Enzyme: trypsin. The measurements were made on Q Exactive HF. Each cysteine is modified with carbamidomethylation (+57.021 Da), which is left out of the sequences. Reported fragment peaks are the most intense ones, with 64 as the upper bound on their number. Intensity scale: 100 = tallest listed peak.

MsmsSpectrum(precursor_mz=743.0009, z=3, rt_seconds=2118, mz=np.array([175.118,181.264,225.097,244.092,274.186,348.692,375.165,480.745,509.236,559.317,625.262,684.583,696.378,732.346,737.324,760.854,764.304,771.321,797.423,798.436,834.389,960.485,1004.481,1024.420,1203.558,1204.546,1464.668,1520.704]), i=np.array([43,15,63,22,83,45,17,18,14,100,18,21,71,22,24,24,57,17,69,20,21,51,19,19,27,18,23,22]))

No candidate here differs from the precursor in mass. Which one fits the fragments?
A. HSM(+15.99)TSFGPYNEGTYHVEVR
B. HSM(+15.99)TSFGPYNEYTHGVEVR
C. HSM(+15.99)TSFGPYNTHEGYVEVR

Best fit: B

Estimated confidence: very high
Matched peaks: 175.118 (y1) | 274.186 (y2) | 559.317 (y5) | 696.378 (y6) | 348.692 (y6^2) | 797.423 (y7) | 960.485 (y8) | 480.745 (y8^2) | 1203.558 (y10) | 732.346 (y12^2) | 1520.704 (y13) | 760.854 (y13^2) | 834.389 (y14^2) | 225.097 (b2) | 764.304 (b7) | 1024.420 (b9) | 737.324 (p-NH3^3) | 244.092 (int. NE) | 375.165 (int. PYN)